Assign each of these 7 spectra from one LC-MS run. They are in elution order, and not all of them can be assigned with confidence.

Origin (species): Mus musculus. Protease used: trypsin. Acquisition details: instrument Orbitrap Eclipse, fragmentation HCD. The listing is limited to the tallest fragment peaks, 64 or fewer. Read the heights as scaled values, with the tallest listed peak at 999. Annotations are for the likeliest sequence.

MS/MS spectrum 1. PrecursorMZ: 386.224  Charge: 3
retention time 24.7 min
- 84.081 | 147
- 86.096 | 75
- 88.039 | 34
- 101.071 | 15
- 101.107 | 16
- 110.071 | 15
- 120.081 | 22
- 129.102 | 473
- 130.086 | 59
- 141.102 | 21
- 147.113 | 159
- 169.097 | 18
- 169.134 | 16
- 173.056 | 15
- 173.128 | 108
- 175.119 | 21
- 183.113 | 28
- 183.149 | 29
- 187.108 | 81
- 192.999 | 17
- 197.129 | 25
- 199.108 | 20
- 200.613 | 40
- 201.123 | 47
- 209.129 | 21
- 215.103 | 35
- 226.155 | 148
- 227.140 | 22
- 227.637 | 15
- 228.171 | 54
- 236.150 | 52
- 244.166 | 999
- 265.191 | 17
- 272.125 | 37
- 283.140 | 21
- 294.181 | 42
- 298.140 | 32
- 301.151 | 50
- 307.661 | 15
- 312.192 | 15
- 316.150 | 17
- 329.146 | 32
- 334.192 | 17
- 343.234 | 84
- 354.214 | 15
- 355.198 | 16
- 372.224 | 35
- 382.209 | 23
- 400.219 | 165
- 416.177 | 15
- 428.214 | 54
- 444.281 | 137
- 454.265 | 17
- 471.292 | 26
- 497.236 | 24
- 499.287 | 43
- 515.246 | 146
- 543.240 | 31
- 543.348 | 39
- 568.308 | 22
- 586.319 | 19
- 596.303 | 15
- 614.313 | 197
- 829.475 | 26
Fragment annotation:
| m/z | ion |
|---|---|
| 147.11 | y1 |
| 244.17 | y2 |
| 343.23 | y3 |
| 444.28 | y4 |
| 543.35 | y5 |
| 228.17 | b2 |
| 400.22 | b4 |
| 200.61 | b4 2+ |
| 499.29 | b5 |
| 614.31 | b6 |
| 307.66 | b6 2+ |
| 129.10 | y1-H2O |
| 130.09 | y1-NH3 |
| 226.16 | y2-H2O |
| 227.14 | y2-NH3 |
| 382.21 | b4-H2O |
| 596.30 | b6-H2O |
| 372.22 | a4 |
| 471.29 | a5 |
| 586.32 | a6 |
| 169.13 | internal VP-CO |
| 173.06 | internal GD |
| 173.13 | internal VT-CO |
| 183.11 | internal VT-H2O |
| 187.11 | internal DV-CO |
| 197.13 | internal VP |
| 201.12 | internal VT |
| 215.10 | internal DV |
| 272.13 | internal GDV |
| 298.14 | internal DVT-H2O |
| 301.15 | internal KGD |
| 316.15 | internal DVT |
| 84.08 | Imm-K-NH3 |
| 88.04 | Imm-D |
| 101.11 | Imm-K |
Proposed peptide: VKGDVDVTVPK
Estimated confidence: fairly confident

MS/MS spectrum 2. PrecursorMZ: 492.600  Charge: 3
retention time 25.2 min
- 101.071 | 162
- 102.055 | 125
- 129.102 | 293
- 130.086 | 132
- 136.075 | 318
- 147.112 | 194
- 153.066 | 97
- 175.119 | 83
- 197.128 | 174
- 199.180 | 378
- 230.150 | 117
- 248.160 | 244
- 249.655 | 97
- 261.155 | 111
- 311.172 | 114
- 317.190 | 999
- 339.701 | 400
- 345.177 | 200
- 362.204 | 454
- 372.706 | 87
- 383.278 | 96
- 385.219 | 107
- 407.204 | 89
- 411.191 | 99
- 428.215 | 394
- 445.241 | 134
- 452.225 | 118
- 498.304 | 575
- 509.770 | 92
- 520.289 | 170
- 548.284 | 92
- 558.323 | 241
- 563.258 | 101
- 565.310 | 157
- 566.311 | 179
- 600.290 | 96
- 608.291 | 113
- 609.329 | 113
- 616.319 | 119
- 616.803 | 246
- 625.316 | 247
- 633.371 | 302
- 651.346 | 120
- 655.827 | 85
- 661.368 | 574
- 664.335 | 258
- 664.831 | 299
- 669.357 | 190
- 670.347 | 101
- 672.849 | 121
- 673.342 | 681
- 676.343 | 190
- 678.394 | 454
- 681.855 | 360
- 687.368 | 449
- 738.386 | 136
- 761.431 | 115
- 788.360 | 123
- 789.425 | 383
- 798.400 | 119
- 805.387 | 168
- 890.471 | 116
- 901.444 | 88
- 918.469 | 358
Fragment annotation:
| m/z | ion |
|---|---|
| 147.11 | y1 |
| 248.16 | y2 |
| 789.43 | y6 |
| 918.47 | y7 |
| 558.32 | b5 |
| 687.37 | b6 |
| 129.10 | y1-H2O |
| 130.09 | y1-NH3 |
| 230.15 | y2-H2O |
| 901.44 | y7-NH3 |
| 669.36 | b6-H2O |
| 101.07 | Imm-Q |
| 102.06 | Imm-E |
| 136.08 | Imm-Y |
Proposed peptide: PLYLAEWQNITK
Estimated confidence: tentative
Could also be: PLYLAEWQINTK - doubtful

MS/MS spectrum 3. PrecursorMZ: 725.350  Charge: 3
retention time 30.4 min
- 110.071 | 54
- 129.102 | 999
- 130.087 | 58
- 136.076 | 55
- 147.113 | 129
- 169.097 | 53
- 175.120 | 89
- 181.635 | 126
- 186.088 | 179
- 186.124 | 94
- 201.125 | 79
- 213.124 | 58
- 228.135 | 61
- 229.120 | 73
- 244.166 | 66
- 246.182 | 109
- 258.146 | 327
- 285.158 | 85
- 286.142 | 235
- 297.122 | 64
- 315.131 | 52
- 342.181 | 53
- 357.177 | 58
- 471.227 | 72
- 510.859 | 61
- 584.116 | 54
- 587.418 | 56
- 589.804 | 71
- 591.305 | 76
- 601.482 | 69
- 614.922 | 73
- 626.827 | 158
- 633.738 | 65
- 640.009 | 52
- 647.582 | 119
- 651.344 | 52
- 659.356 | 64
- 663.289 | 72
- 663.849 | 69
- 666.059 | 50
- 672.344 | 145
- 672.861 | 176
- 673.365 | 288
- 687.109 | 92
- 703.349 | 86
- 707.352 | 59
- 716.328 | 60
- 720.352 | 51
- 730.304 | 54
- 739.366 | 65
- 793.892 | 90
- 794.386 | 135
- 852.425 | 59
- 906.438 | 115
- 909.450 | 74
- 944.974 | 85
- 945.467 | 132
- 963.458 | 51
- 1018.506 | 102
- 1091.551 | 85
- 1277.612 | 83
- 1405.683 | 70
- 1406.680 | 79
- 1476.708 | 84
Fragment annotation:
| m/z | ion |
|---|---|
| 147.11 | y1 |
| 246.18 | y2 |
| 591.31 | y5 |
| 720.35 | y6 |
| 906.44 | y7 |
| 1091.55 | y9 |
| 1277.61 | y11 |
| 1405.68 | y13 |
| 703.35 | y13 2+ |
| 1476.71 | y14 |
| 852.43 | y16 2+ |
| 909.45 | y17 2+ |
| 944.97 | y18 2+ |
| 286.14 | b2 |
| 357.18 | b3 |
| 471.23 | b4 |
| 130.09 | y1-NH3 |
| 793.89 | y15-H2O 2+ |
| 794.39 | y15-NH3 2+ |
| 129.10 | a1 |
| 258.15 | a2 |
| 186.09 | internal AN |
| 186.12 | internal GK |
| 201.13 | internal EV-CO |
| 228.14 | internal VQ |
| 229.12 | internal EV |
| 285.16 | internal ANV |
| 297.12 | internal EAN-H2O |
| 315.13 | internal EAN |
| 342.18 | internal NVQ |
| 945.47 | y18 2+ isotope |
| 1406.68 | y13 isotope |
Proposed peptide: [Carbamidomethyl]-VEANVQAGAGEGKWEESEVK
Estimated confidence: tentative
Could also be: VE[Carbamidomethyl]ANVQAGAGEGKWEESEVK - doubtful

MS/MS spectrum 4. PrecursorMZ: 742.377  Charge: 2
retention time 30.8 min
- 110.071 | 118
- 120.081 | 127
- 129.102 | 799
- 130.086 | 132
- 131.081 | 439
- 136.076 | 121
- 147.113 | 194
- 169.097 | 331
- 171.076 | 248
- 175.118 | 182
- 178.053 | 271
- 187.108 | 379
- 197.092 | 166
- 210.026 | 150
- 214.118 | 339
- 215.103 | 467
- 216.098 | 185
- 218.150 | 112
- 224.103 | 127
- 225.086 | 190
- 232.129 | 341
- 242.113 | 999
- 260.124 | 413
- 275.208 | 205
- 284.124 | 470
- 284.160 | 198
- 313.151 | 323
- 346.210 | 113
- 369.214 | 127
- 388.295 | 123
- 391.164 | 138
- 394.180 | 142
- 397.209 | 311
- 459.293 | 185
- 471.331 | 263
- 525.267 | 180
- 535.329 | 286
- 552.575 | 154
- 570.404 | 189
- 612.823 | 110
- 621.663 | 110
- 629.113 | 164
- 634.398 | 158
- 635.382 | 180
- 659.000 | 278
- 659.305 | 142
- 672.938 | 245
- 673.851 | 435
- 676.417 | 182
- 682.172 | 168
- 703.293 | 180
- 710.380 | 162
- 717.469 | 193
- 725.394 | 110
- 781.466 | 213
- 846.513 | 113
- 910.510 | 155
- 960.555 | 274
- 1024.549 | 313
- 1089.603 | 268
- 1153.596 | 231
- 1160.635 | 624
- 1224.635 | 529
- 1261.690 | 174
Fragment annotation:
| m/z | ion |
|---|---|
| 147.11 | y1 |
| 275.21 | y2 |
| 388.30 | y3 |
| 535.33 | y4 |
| 634.40 | y5 |
| 781.47 | y6 |
| 910.51 | y7 |
| 1024.55 | y8 |
| 1153.60 | y9 |
| 1224.64 | y10 |
| 612.82 | y10 2+ |
| 260.12 | b2 |
| 703.29 | b6 |
| 129.10 | y1-H2O |
| 130.09 | y1-NH3 |
| 471.33 | y4-CH4SO |
| 717.47 | y6-CH4SO |
| 846.51 | y7-CH4SO |
| 960.56 | y8-CH4SO |
| 1089.60 | y9-CH4SO |
| 1160.64 | y10-CH4SO |
| 1261.69 | y11-CH4SO |
| 242.11 | b2-H2O |
| 313.15 | b3-H2O |
| 131.08 | a1 |
| 232.13 | a2 |
| 710.38 | precursor-CH4SO 2+ |
| 391.16 | internal NEF |
| 394.18 | internal FVM[Oxidation] |
| 120.08 | Imm-F |
Proposed peptide: [Carbamidomethyl]-TTAENEFVM[Oxidation]LKK
Estimated confidence: tentative

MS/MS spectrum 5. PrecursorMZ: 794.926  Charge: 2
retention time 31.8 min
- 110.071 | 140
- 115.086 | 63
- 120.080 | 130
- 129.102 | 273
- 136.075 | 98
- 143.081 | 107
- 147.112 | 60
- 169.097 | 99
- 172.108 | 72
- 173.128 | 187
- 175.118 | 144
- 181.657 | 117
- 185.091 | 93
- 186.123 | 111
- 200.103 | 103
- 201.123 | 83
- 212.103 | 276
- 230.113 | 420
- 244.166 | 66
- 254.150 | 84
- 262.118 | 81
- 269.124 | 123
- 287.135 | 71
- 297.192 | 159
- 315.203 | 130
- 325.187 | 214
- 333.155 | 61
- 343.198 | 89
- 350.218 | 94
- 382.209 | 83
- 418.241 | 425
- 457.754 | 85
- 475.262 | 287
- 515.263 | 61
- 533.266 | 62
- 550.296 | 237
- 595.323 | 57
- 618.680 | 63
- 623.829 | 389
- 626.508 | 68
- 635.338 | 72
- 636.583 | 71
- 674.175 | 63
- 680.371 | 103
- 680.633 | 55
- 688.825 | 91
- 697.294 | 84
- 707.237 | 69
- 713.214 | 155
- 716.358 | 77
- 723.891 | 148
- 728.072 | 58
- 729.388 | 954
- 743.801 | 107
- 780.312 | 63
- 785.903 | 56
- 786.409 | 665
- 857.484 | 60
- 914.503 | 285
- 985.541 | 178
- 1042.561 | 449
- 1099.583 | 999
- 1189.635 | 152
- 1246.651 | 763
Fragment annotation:
| m/z | ion |
|---|---|
| 175.12 | y1 |
| 418.24 | y4 |
| 533.27 | y5 |
| 729.39 | y7 |
| 914.50 | y8 |
| 457.75 | y8 2+ |
| 985.54 | y9 |
| 1042.56 | y10 |
| 1099.58 | y11 |
| 550.30 | y11 2+ |
| 1246.65 | y12 |
| 623.83 | y12 2+ |
| 680.37 | y13 2+ |
| 723.89 | y14 2+ |
| 143.08 | b2 |
| 230.11 | b3 |
| 343.20 | b4 |
| 212.10 | b3-H2O |
| 325.19 | b4-H2O |
| 115.09 | a2 |
| 315.20 | a4 |
| 786.41 | precursor-NH3 2+ |
| 173.13 | internal SI-CO |
| 201.12 | internal SI |
| 262.12 | internal FGG |
| 333.16 | internal FGGA |
| 120.08 | Imm-F |
Proposed peptide: AASIFGGAK[Carbamidomethyl]PVDTAAR
Estimated confidence: tentative
Could also be: AASIFGGAKPVD[Carbamidomethyl]TAAR - doubtful

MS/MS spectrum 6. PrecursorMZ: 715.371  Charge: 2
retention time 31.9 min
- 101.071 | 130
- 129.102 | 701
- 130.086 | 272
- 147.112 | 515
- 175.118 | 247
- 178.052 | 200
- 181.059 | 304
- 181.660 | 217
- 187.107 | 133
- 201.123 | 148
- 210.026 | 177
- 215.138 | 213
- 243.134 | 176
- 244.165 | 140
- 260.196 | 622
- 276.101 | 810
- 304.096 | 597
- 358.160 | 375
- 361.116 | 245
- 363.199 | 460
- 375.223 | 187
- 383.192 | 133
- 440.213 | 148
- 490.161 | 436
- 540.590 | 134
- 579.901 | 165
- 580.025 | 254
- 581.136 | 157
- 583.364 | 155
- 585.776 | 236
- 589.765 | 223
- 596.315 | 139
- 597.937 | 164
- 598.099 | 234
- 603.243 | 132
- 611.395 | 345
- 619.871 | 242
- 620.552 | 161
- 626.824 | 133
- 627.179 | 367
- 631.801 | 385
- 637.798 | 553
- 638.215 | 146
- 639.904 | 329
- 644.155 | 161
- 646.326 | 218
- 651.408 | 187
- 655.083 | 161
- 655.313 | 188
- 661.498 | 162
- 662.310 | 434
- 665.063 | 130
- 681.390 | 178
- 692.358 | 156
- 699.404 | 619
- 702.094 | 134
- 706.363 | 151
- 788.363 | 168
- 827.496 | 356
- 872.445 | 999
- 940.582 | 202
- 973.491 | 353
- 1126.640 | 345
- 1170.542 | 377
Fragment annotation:
| m/z | ion |
|---|---|
| 147.11 | y1 |
| 260.20 | y2 |
| 375.22 | y3 |
| 699.40 | y7 |
| 827.50 | y8 |
| 940.58 | y9 |
| 1126.64 | y11 |
| 304.10 | b2 |
| 361.12 | b3 |
| 490.16 | b4 |
| 603.24 | b5 |
| 788.36 | b7 |
| 1170.54 | b11 |
| 585.78 | b11 2+ |
| 129.10 | y1-H2O |
| 130.09 | y1-NH3 |
| 681.39 | y7-H2O |
| 276.10 | a2 |
| 706.36 | precursor-H2O 2+ |
| 383.19 | internal PGID |
Proposed peptide: [Carbamyl]-MEGELKGPGIDIK
Estimated confidence: fairly confident

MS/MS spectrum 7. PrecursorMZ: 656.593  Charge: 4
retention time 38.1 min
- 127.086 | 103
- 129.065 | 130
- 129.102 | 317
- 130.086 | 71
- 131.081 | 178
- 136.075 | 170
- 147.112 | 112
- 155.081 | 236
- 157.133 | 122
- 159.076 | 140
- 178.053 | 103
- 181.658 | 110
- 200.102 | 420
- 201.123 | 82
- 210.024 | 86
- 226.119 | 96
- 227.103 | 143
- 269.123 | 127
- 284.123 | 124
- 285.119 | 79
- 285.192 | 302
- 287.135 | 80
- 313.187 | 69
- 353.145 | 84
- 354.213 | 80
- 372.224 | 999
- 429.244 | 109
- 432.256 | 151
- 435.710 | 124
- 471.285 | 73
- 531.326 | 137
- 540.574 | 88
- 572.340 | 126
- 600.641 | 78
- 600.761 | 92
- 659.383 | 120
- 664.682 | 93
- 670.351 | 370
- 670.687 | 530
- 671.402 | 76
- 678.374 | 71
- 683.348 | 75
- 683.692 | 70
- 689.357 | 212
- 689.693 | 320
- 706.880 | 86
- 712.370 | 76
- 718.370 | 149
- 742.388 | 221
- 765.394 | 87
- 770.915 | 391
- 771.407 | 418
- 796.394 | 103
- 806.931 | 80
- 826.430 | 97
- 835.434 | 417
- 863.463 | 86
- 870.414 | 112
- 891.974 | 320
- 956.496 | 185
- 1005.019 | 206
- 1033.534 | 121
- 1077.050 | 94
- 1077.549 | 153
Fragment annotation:
| m/z | ion |
|---|---|
| 147.11 | y1 |
| 372.22 | y4 |
| 471.29 | y5 |
| 572.34 | y6 |
| 671.40 | y7 |
| 678.37 | y12 2+ |
| 706.88 | y13 2+ |
| 770.92 | y15 2+ |
| 835.43 | y16 2+ |
| 891.97 | y17 2+ |
| 956.50 | y18 2+ |
| 1005.02 | y19 2+ |
| 670.35 | y19 3+ |
| 1033.53 | y20 2+ |
| 689.36 | y20 3+ |
| 129.07 | b2 |
| 200.10 | b3 |
| 313.19 | b4 |
| 712.37 | b9 |
| 1077.05 | b22 2+ |
| 718.37 | b22 3+ |
| 826.43 | b26 3+ |
| 129.10 | y1-H2O |
| 130.09 | y1-NH3 |
| 201.12 | y2-NH3 |
| 354.21 | y4-H2O |
| 285.19 | a4 |
| 127.09 | internal GP-CO |
| 131.08 | internal SA-CO |
| 155.08 | internal GP |
| 159.08 | internal SA |
| 226.12 | internal PGA |
| 227.10 | internal PE |
| 284.12 | internal GPE |
| 670.69 | y19 3+ isotope |
| 689.69 | y20 3+ isotope |
| 1077.55 | b22 2+ isotope |
Proposed peptide: AGAISASGPELEGAGH[Carbamidomethyl]SKFQVTVPGAK
Estimated confidence: tentative
Could also be: AGAISASGPELEGAGHSK[Carbamidomethyl]FQVTVPGAK - doubtful